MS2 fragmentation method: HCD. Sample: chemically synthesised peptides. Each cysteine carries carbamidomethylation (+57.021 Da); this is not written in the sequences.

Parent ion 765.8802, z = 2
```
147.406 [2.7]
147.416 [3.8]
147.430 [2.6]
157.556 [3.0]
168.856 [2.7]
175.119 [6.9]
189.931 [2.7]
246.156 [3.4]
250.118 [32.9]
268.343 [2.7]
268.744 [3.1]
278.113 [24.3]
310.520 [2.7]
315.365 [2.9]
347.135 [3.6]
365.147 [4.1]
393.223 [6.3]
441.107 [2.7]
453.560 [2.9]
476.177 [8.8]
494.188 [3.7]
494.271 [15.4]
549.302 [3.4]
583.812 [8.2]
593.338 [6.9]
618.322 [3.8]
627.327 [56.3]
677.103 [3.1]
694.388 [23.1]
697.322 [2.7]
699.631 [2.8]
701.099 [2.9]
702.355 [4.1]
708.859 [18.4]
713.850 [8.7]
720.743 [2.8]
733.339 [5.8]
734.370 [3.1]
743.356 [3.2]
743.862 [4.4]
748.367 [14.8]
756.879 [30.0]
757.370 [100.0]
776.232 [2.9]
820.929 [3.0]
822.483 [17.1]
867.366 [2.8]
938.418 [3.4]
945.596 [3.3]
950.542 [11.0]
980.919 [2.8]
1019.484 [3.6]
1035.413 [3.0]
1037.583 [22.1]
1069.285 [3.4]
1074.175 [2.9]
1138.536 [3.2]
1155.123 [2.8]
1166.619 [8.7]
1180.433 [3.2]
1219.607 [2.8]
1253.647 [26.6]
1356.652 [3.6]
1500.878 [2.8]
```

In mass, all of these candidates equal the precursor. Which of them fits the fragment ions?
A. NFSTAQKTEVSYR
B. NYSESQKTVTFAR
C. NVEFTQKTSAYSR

B; NYSESQKTVTFAR. Tally of matched b and y ions: 3 for A, 20 for B and 3 for C.

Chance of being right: 0.99
Fragment matches: 175.119 -> y_1 | 246.156 -> y_2 | 250.118 -> a_2 | 278.113 -> b_2 | 347.135 -> b_3-18 | 365.147 -> b_3 | 393.223 -> y_3 | 476.177 -> b_4-18 | 494.188 -> b_4 | 494.271 -> y_4 | 583.812 -> y_10^2 | 593.338 -> y_5 | 618.322 -> y_11-18^2 | 627.327 -> y_11^2 | 694.388 -> y_6 | 708.859 -> y_12^2 | 756.879 -> precursor-18^2 | 757.370 -> precursor-17^2 | 822.483 -> y_7 | 938.418 -> b_8 | 950.542 -> y_8 | 1019.484 -> b_9-18 | 1037.583 -> y_9 | 1138.536 -> b_10 | 1166.619 -> y_10 | 1253.647 -> y_11 | 1356.652 -> b_12